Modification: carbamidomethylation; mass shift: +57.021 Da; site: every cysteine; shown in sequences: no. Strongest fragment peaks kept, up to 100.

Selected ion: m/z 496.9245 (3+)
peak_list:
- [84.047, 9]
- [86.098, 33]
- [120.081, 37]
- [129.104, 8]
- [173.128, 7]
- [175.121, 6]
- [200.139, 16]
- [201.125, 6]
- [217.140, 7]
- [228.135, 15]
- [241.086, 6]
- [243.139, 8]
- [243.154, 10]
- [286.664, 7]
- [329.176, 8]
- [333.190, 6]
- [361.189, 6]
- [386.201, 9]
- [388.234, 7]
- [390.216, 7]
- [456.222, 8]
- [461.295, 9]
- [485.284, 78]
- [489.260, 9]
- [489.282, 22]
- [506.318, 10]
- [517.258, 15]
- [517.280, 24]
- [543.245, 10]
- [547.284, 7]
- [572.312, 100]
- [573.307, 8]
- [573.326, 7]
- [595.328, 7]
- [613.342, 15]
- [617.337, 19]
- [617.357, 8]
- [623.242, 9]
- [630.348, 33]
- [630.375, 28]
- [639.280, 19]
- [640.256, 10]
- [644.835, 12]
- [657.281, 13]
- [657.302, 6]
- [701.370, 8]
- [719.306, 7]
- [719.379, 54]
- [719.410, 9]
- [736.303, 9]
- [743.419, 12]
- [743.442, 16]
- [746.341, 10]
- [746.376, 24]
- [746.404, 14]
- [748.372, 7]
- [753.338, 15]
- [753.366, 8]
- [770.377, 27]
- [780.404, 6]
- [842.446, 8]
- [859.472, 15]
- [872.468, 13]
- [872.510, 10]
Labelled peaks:
86.098: Imm-L/I
120.081: Imm-F
175.121: y1
200.139: a2
228.135: b2
286.664: y5++
388.234: y3
456.222: b4
485.284: y4
517.280: y9++
543.245: b5
572.312: y5
639.280: b6-H2O
640.256: b6-NH3
657.302: b6
701.370: y6-H2O
719.379: y6
753.366: b7-NH3
770.377: b7
Sequence: NLNNSNLFSPVNR
Match probability: 0.99
Formula: C63H101N21O21
Calculated monoisotopic mass: 1487.7481 Da
Precursor error: +2.4 ppm
Source protein: Nuclear pore complex protein Nup98-Nup96 (NUP98, P52948)
Location: 604-616

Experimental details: The sample derives from Homo sapiens. The sample: material: induced pluripotent stem cells; strain: 32R1-P32. Digestion: trypsin. Analysis was carried out on TripleTOF 5600.